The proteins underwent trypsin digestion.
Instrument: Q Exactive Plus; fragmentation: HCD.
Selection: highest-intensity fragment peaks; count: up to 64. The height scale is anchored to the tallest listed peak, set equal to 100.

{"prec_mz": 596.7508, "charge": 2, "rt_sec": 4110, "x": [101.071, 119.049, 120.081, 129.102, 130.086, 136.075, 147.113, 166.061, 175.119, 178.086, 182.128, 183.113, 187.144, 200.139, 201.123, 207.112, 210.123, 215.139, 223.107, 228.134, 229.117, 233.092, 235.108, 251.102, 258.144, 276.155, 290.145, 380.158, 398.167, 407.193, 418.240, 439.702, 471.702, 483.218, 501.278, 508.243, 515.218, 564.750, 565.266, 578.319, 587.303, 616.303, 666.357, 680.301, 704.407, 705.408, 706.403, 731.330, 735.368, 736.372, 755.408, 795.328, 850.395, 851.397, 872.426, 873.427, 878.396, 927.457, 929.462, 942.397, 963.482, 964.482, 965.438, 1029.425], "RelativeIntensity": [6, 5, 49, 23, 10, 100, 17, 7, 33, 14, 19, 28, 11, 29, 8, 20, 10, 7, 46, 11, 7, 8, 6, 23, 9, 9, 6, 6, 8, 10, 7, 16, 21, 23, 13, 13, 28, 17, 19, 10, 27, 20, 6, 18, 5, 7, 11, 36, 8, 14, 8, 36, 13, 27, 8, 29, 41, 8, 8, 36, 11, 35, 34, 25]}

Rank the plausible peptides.
YSFDDM(+15.99)KDR
Probability correct: 0.99

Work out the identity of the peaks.
120.08: immonium F; 136.08: immonium Y; 175.12: y1; 223.11: a2; 233.09: b2-H2O; 251.10: b2; 290.15: y2; 380.16: b3-H2O; 398.17: b3; 418.24: y3; 439.70: y7-CH4SO^2+; 471.70: y7^2+; 483.22: y8-CH4SO^2+; 501.28: y4-CH4SO; 515.22: y8^2+; 564.75: precursor-CH4SO^2+; 616.30: y5-CH4SO; 680.30: y5; 731.33: y6-CH4SO; 795.33: y6; 878.40: y7-CH4SO; 942.40: y7; 1029.43: y8

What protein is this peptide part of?
Membrane protein insertase YidC (yidC, Q9KVY4), residues 231 to 239.

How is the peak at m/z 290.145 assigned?
The m/z 290.145 peak is y2, meaning the last 2 residues (DR), charge 1+.

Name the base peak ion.
mz=136.075; ion=immonium Y; description=the immonium ion of tyrosine

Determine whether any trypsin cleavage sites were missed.
Number missed: 1, directly after K7.